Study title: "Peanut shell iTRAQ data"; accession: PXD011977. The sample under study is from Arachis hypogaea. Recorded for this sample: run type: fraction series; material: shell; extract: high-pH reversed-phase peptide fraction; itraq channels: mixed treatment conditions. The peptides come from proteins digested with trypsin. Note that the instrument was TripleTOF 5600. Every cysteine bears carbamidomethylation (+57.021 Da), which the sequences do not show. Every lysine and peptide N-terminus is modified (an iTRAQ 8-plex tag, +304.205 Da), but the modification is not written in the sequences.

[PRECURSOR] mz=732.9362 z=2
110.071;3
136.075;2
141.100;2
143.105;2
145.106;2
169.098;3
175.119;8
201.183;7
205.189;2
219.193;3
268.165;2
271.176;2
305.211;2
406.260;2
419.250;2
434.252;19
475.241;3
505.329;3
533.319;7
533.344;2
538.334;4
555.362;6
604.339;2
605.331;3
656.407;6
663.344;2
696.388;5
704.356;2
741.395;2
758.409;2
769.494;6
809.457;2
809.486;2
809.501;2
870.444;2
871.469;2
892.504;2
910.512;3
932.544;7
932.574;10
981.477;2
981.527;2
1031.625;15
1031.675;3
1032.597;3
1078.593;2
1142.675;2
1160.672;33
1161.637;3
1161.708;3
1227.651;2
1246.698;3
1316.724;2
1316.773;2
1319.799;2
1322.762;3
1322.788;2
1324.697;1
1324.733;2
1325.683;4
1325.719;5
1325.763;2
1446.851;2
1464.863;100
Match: EVYLTPAVLR, 99%
Modifications: only the fixed ones
Elemental formula: C61[13C]7H113N16[15N]O18
Monoisotopic mass: 1463.8655 Da
Mass error: -5.2 ppm
Explained intensity: 59%
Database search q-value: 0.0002
Precursor neutral mass: 1463.858 Da
Order taken from the database: P6-A7, V8-L9
Peak assignments:
136.075: imm. Y
175.119: y1
268.165: internal PAV
271.176: y2-NH3
305.211: cleaved tag
406.260: a1
434.252: b1
505.329: a2
533.319: b2
538.334: y5-NH3
555.362: y5
656.407: y6
696.388: b3
769.494: y7
809.457: b4
892.504: b5-H2O
910.512: b5
932.544: y8
1031.625: y9
1078.593: b7
1464.863: precursor